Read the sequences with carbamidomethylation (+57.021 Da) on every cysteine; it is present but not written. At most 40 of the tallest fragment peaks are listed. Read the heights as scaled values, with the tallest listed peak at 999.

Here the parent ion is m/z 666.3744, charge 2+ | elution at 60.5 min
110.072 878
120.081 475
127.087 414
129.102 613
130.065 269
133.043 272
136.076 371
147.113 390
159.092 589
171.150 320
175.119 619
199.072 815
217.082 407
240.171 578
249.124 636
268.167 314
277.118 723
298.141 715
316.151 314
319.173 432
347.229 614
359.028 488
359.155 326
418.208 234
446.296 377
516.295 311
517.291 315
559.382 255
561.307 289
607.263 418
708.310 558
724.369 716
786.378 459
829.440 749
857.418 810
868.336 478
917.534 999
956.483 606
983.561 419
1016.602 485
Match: ESVVSDGVIVSIK (99%)
PTMs: none
Monoisotopic mass: 1330.7344 Da
Matched intensity: 31%
Backbone bonds with an ion: 7 of 12
Species: Dreissena polymorpha
Peak labels: 129.10 y1-H2O | 147.11 y1 | 199.07 b2-H2O | 217.08 b2 | 298.14 b3-H2O | 316.15 b3 | 347.23 y3 | 359.16 int(VSDG) | 446.30 y4 | 559.38 y5 | 917.53 y9 | 1016.60 y10

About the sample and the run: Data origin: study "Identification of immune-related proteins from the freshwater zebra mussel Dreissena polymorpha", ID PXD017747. The material is from Dreissena polymorpha. The peptides come from proteins digested with trypsin. For these measurements the instrument was Q Exactive HF.